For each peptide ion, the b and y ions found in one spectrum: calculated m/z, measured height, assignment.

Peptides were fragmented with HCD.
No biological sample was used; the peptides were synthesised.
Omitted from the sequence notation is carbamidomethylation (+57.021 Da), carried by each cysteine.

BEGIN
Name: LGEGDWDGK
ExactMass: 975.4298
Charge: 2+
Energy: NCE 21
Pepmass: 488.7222
147.113 10 <y1>,
171.113 380 <b2>,
204.134 170 <y2>,
300.155 190 <b3>,
319.161 80 <y3>,
357.177 30 <b4>,
403.669 80 <y7++>,
432.180 30 <y8++>,
472.204 70 <b5>,
505.241 120 <y4>,
620.267 70 <y5>,
677.289 500 <y6>,
773.310 100 <b7>,
806.332 519 <y7>,
863.353 999 <y8>
END

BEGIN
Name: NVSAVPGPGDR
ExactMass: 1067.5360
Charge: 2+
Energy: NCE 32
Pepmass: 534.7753
175.119 70 <y1>,
214.119 330 <b2>,
299.651 50 <y6++>,
301.151 40 <b3>,
372.188 120 <b4>,
444.220 20 <y4>,
471.256 40 <b5>,
501.242 30 <y5>,
598.294 999 <y6>,
697.363 110 <y7>,
768.400 120 <y8>,
855.432 639 <y9>
END

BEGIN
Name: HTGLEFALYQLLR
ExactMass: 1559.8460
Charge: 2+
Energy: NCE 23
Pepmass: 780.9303
175.119 143 <y1>,
239.114 999 <b2>,
288.203 71 <y2>,
296.135 48 <b3>,
401.287 71 <y3>,
409.219 238 <b4>,
529.346 71 <y4>,
538.262 262 <b5>,
685.330 143 <b6>,
692.409 190 <y5>,
712.401 166 <y12++>,
756.367 119 <b7>,
805.493 143 <y6>,
869.452 95 <b8>,
876.530 166 <y7>,
1023.599 190 <y8>,
1032.515 48 <b9>,
1152.641 166 <y9>,
1160.573 24 <b10>,
1265.725 48 <y10>,
1273.658 24 <b11>,
1322.747 500 <y11>,
1386.742 48 <b12>,
1423.794 166 <y12>
END

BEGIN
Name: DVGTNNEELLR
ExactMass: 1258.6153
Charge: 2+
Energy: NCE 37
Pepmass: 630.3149
175.119 659 <y1>,
215.103 410 <b2>,
272.124 160 <b3>,
288.203 280 <y2>,
373.172 20 <b4>,
401.287 320 <y3>,
444.233 20 <y7++>,
530.330 490 <y4>,
659.372 320 <y5>,
773.415 440 <y6>,
887.458 569 <y7>,
988.506 200 <y8>,
1045.527 999 <y9>
END

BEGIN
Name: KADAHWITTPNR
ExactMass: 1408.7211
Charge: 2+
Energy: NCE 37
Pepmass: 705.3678
175.119 170 <y1>,
200.139 30 <b2>,
315.166 90 <b3>,
386.215 240 <y3>,
487.262 160 <y4>,
512.764 110 <b9++>,
523.262 230 <b5>,
548.288 20 <y9++>,
588.310 430 <y5>,
605.802 20 <y10++>,
641.320 30 <y11++>,
701.394 689 <y6>,
709.342 100 <b6>,
822.426 60 <b7>,
887.473 999 <y7>,
923.473 30 <b8>,
1024.521 340 <b9>,
1095.569 130 <y9>,
1210.596 80 <y10>,
1281.633 80 <y11>
END

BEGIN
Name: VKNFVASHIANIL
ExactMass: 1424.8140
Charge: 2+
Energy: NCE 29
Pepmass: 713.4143
132.102 20 <y1>,
228.171 320 <b2>,
245.186 110 <y2>,
342.214 150 <b3>,
359.229 30 <y3>,
430.266 20 <y4>,
442.243 90 <b8++>,
489.282 110 <b4>,
498.785 90 <b9++>,
534.303 150 <b10++>,
588.350 90 <b5>,
591.325 999 <b11++>,
647.867 440 <b12++>,
659.388 50 <b6>,
663.880 90 <y12++>,
680.409 70 <y6>,
746.420 30 <b7>,
767.441 70 <y7>,
838.478 130 <y8>,
883.478 80 <b8>,
937.547 90 <y9>,
996.562 110 <b9>,
1067.600 220 <b10>,
1084.615 80 <y10>,
1181.643 200 <b11>,
1198.658 240 <y11>,
1294.727 10 <b12>
END

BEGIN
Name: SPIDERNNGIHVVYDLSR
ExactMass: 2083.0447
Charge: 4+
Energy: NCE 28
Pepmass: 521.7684
175.119 20 <y1>,
185.092 170 <b2>,
262.151 30 <y2>,
298.176 20 <b3>,
327.166 20 <y5++>,
375.235 150 <y3>,
376.701 20 <y6++>,
411.871 160 <b11+++>,
413.203 70 <b4>,
444.893 80 <b12+++>,
477.916 50 <b13+++>,
490.262 160 <y4>,
492.231 30 <b9++>,
494.764 120 <y8++>,
514.943 20 <y13+++>,
548.773 20 <b10++>,
557.957 450 <y14+++>,
579.817 10 <y10++>,
596.299 599 <y15+++>,
617.302 390 <b11++>,
633.994 999 <y16+++>,
637.318 30 <b17+++>,
653.325 679 <y5>,
666.345 340 <y17+++>,
666.836 80 <b12++>,
716.371 30 <b13++>,
752.394 430 <y6>,
851.462 130 <y7>,
855.416 10 <b15++>,
983.454 20 <b9>,
988.521 20 <y8>,
1096.538 60 <b10>
END

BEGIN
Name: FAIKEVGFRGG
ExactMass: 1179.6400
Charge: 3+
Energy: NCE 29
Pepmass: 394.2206
133.061 30 <y2>,
219.113 200 <b2>,
289.162 110 <y3>,
332.197 40 <b3>,
425.233 669 <y8++>,
436.230 200 <y4>,
460.292 30 <b4>,
481.775 200 <y9++>,
493.252 999 <y5>,
517.293 290 <y10++>,
589.334 100 <b5>,
592.320 609 <y6>,
721.363 899 <y7>,
849.458 280 <y8>
END

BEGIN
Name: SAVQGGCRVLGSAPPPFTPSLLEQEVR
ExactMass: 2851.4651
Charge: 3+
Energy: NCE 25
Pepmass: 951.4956
175.119 11 <y1>,
258.145 23 <b3>,
274.187 23 <y2>,
443.225 11 <b5>,
458.227 11 <b9++>,
531.289 11 <y4>,
535.796 46 <y9++>,
586.320 11 <y10++>,
586.796 34 <b12++>,
622.314 34 <b13++>,
660.331 11 <y5>,
670.841 46 <b14++>,
708.380 34 <y12++>,
719.367 23 <b15++>,
756.906 184 <y13++>,
773.415 11 <y6>,
805.433 999 <y14++>,
840.951 23 <y15++>,
891.951 23 <b18++>,
915.447 23 <b9>,
940.478 23 <b19++>,
1028.531 23 <b10>,
1070.584 138 <y9>,
1085.552 11 <b11>,
1171.632 23 <y10>,
1243.621 528 <b13>,
1340.674 23 <b14>,
1415.753 57 <y12>,
1512.806 69 <y13>,
1609.858 46 <y14>
END

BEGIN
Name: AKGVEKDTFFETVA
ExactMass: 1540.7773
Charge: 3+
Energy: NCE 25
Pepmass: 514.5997
189.123 125 <y2>,
200.139 79 <b2>,
356.229 45 <b4>,
485.272 79 <b5>,
488.759 45 <b9++>,
562.293 136 <b10++>,
626.814 352 <b11++>,
677.338 999 <b12++>,
726.872 159 <b13++>,
829.441 11 <b8>,
976.510 23 <b9>,
1123.578 23 <b10>,
1252.621 23 <b11>
END

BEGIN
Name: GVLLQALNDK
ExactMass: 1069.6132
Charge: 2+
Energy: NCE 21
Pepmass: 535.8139
147.113 30 <y1>,
157.097 280 <b2>,
262.140 90 <y2>,
270.181 889 <b3>,
344.685 60 <y6++>,
376.183 290 <y3>,
383.265 340 <b4>,
401.227 160 <y7++>,
457.769 989 <y8++>,
489.267 210 <y4>,
507.303 20 <y9++>,
511.324 110 <b5>,
560.304 509 <y5>,
582.361 120 <b6>,
688.362 999 <y6>,
695.445 120 <b7>,
801.446 699 <y7>,
809.488 30 <b8>,
914.531 380 <y8>,
924.515 20 <b9>
END